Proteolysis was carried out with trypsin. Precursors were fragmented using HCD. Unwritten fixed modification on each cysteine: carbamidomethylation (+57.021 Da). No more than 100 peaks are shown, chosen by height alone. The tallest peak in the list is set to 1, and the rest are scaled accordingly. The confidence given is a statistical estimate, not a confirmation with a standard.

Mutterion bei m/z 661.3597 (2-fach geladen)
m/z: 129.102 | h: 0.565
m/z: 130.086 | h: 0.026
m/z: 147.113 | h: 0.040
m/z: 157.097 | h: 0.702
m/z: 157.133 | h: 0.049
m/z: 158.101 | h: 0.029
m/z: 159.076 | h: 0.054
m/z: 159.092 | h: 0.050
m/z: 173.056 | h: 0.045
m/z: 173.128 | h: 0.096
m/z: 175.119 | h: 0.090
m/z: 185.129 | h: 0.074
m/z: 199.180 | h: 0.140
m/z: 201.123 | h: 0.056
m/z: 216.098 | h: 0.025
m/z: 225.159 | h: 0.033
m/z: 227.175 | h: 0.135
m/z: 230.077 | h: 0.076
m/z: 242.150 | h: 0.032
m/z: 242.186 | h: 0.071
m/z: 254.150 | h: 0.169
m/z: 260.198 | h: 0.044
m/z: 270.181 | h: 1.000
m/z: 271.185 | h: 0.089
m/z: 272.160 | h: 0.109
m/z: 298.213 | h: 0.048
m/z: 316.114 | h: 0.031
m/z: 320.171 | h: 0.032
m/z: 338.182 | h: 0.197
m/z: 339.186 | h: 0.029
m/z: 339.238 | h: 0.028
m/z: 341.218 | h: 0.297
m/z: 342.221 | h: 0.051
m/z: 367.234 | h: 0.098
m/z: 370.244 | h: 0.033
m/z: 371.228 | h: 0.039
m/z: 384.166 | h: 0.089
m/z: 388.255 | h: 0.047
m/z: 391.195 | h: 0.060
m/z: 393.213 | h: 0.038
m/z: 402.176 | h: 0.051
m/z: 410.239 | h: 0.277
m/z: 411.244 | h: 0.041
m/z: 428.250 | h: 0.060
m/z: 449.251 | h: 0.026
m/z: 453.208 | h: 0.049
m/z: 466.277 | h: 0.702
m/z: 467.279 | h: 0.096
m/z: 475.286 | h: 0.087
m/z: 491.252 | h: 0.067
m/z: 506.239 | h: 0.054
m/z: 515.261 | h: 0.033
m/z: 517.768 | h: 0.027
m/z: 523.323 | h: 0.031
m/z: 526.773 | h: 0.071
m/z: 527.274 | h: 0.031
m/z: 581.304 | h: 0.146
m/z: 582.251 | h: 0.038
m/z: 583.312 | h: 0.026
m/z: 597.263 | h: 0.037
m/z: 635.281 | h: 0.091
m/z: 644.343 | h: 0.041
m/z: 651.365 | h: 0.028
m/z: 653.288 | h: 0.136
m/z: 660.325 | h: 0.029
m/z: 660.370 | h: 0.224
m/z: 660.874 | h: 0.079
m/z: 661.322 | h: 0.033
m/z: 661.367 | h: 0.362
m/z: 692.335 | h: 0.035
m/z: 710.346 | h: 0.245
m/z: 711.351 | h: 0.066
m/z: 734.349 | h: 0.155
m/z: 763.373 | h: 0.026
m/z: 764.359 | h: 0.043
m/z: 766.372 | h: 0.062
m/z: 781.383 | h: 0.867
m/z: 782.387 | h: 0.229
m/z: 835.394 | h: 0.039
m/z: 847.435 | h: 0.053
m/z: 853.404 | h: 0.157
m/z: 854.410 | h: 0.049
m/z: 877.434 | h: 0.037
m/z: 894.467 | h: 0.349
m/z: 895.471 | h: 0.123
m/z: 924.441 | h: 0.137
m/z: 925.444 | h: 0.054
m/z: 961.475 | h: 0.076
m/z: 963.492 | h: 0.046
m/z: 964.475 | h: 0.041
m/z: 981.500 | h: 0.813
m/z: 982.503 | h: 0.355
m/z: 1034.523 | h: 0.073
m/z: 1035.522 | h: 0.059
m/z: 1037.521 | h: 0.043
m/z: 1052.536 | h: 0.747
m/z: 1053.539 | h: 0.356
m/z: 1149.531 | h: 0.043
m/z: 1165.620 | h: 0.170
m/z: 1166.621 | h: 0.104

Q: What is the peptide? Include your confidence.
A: (carb)-LLASIAEDYRK (confident)

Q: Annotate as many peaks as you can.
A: 147.11 = y1 | 466.28 = y3 | 581.30 = y4 | 710.35 = y5 | 781.38 = y6 | 391.20 = y6++ | 894.47 = y7 | 981.50 = y8 | 491.25 = y8++ | 1052.54 = y9 | 526.77 = y9++ | 1165.62 = y10 | 583.31 = y10++ | 157.10 = b1 | 270.18 = b2 | 341.22 = b3 | 428.25 = b4 | 130.09 = y1-NH3 | 449.25 = y3-NH3 | 692.34 = y5-H2O | 763.37 = y6-H2O | 764.36 = y6-NH3 | 877.43 = y7-NH3 | 963.49 = y8-H2O | 964.48 = y8-NH3 | 1034.52 = y9-H2O | 517.77 = y9-H2O++ | 410.24 = b4-H2O | 523.32 = b5-H2O | 129.10 = a1 | 242.19 = a2 | 157.13 = int(LA-CO) | 159.08 = int(AS) | 173.13 = int(SI-CO) | 185.13 = int(LA) | 201.12 = int(SI) | 254.15 = int(LAS-H2O) | 272.16 = int(LAS) | 316.11 = int(AED) | 320.17 = int(YR) | 158.10 = b1 M+1 | 271.19 = b2 M+1 | 342.22 = b3 M+1 | 411.24 = b4-H2O M+1 | 467.28 = y3 M+1 | 527.27 = y9++ M+1 | 711.35 = y5 M+1 | 782.39 = y6 M+1 | 895.47 = y7 M+1 | 982.50 = y8 M+1 | 1035.52 = y9-H2O M+1 | 1053.54 = y9 M+1 | 1166.62 = y10 M+1